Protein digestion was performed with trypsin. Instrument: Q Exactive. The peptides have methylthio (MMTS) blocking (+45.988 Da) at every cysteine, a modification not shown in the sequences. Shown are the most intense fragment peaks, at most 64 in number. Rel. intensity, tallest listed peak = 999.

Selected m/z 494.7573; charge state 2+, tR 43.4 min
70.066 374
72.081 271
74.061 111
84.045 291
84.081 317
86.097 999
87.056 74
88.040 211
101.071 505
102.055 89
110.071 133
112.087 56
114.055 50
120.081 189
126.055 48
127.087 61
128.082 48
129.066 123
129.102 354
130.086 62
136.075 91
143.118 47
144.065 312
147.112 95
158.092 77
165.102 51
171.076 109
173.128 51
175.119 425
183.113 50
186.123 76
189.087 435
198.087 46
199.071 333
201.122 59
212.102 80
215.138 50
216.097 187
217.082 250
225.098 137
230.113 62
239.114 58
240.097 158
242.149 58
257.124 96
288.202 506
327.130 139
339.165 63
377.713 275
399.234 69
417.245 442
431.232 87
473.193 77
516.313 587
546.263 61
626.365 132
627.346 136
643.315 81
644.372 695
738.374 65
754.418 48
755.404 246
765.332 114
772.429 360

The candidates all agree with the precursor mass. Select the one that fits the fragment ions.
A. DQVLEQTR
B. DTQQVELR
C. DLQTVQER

Answer: B

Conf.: 0.99
Annotation: immonium V 72.081, immonium T 74.061, immonium E-H2O 84.045, immonium L/I 86.097, a1 88.040, immonium Q 101.071, immonium E 102.055, immonium R-NH3 112.087, y1-NH3 158.092, y1 175.119, a2 189.087, b2-H2O 199.071, internal TQ-H2O 212.102, b2 217.082, internal TQ 230.113, internal QQ 257.124, y2 288.202, b3-H2O 327.130, y6-H2O^2+ 377.713, y3-H2O 399.234, y3 417.245, y4 516.313, y5-H2O 626.365, y5-NH3 627.346, y5 644.372, y6-H2O 754.418, y6-NH3 755.404, y6 772.429